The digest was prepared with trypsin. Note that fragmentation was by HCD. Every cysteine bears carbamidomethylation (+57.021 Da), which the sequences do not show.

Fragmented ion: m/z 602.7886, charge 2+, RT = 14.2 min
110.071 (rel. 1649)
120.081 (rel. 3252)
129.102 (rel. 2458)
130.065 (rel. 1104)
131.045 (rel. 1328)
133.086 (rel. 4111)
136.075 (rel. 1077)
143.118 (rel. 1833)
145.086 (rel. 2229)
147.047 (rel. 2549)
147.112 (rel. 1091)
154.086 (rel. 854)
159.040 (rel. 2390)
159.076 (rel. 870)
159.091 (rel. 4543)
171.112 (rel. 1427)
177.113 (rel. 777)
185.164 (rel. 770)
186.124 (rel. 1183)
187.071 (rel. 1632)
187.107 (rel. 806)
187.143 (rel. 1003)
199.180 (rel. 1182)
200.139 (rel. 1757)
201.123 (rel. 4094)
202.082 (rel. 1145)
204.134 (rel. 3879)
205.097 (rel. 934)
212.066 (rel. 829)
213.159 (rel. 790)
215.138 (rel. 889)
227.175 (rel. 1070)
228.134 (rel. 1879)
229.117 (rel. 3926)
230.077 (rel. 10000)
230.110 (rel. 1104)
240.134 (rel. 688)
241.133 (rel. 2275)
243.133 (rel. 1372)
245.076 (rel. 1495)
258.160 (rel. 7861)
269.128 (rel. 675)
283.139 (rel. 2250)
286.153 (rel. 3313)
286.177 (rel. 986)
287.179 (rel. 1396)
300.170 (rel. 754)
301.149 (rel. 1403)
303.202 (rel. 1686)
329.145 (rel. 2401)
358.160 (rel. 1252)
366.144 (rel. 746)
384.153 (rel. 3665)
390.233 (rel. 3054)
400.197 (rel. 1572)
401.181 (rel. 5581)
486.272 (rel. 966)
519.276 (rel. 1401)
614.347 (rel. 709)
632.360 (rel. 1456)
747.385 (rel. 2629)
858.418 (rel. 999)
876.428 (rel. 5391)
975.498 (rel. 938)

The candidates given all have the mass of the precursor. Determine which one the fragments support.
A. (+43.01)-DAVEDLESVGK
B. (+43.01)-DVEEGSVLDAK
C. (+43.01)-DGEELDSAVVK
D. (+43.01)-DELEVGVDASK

Answer A: (+43.01)-DAVEDLESVGK. For the b and y ions, the match counts are 12 for A, 3 for B, 2 for C and 3 for D.

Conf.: 0.99
Fragment matches: y1-H2O 129.102; a1 131.045; y1 147.112; b1 159.040; y2-H2O 186.124; y2-NH3 187.107; a2 202.082; y2 204.134; b2-H2O 212.066; b2 230.077; y3-NH3 286.177; a3 301.149; y3 303.202; b3 329.145; internal EDL 358.160; y4 390.233; y5 519.276; y6-H2O 614.347; y6 632.360; y7 747.385; y8-H2O 858.418; y8 876.428; y9 975.498